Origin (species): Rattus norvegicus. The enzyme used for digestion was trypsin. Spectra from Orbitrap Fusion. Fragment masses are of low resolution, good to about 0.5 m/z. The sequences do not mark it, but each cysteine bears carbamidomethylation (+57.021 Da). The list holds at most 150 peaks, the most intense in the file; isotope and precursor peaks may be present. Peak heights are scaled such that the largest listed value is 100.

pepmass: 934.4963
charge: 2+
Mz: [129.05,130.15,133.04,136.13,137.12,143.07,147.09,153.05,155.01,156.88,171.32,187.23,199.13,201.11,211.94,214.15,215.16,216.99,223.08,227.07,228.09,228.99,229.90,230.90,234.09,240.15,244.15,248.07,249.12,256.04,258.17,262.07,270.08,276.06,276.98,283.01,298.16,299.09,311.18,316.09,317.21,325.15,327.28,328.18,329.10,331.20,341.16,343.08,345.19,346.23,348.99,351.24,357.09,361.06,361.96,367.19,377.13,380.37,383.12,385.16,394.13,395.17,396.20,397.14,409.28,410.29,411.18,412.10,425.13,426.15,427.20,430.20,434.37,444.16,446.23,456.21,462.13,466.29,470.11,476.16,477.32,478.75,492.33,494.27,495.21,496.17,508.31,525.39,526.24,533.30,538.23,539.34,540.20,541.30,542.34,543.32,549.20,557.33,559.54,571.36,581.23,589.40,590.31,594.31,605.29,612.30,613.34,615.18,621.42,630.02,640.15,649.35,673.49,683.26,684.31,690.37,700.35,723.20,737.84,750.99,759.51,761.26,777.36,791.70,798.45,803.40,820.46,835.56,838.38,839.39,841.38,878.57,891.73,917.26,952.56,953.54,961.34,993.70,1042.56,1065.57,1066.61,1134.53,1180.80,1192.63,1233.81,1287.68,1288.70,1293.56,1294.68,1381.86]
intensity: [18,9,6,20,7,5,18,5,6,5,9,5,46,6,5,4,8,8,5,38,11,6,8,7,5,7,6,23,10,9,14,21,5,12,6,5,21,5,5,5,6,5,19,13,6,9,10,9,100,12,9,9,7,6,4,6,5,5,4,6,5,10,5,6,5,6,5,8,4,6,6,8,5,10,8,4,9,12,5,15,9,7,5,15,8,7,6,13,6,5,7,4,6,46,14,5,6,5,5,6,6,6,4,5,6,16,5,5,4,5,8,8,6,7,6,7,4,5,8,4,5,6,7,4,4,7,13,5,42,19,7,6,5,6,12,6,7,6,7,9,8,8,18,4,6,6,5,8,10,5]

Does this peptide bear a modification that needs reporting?
No reportable modification.

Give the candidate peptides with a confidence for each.
#1 LITCSLDLNPEAPVPTK (0.99)

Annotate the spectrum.
147.09 [y1], 248.07 [y2], 345.19 [y3], 444.16 [y4], 541.30 [y5], 612.30 [y6], 838.38 [y8], 952.56 [y9], 1065.57 [y10], 1293.56 [y12], 227.07 [b2], 803.40 [b7], 129.05 [y1-H2O], 594.31 [y6-H2O], 820.46 [y8-H2O], 470.11 [b4-H2O], 557.33 [b5-H2O], 199.13 [a2], 542.34 [y5 isotope], 613.34 [y6 isotope], 839.39 [y8 isotope], 953.54 [y9 isotope], 1066.61 [y10 isotope]

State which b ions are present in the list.
b2 and b7.

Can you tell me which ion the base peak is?
m/z 345.19 is identified as y3, representing the last 3 residues (PTK), charge 1+.